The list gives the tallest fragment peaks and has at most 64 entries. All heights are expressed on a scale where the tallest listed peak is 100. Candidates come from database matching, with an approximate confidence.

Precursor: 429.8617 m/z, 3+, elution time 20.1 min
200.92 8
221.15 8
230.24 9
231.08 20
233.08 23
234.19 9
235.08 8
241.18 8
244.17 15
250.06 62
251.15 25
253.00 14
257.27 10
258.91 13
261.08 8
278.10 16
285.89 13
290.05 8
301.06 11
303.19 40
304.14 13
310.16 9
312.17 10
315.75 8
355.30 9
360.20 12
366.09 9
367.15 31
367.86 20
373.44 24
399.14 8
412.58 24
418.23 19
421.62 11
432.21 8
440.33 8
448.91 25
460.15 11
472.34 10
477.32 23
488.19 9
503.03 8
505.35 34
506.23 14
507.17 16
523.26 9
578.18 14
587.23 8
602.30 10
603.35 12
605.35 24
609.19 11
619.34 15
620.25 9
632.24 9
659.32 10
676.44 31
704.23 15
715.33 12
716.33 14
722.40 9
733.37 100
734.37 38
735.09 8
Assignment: NYGGYGGNSDRK (99%)
Error: -0.5 ppm; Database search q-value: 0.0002; Neutral mass: 1286.563 Da; Cleavage: one end was not made by the enzyme
Matched peaks: 250.06: a(2) | 261.08: b(2)-NH3 | 278.10: b(2) | 303.19: y(2) | 367.15: y(7)²⁺ | 418.23: y(3) | 448.91: y(8)²⁺ | 477.32: y(9)²⁺ | 505.35: y(4) | 506.23: y(4)+i | 587.23: y(11)²⁺ | 602.30: y(5)-NH3 | 619.34: y(5) | 676.44: y(6) | 733.37: y(7) | 734.37: y(7)+i

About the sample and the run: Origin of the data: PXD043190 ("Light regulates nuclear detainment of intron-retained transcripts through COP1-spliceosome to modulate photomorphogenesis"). This sample is of Arabidopsis thaliana origin. Experimental condition: genotype: DCS6 overexpression (YFP tag); treatment: immunoprecipitation bait DCS6 (YFP tag). Protease used: trypsin. The mass spectrometer used was Orbitrap Fusion, with HCD as the fragmentation method. MS2 resolution: low (0.5 m/z tolerance).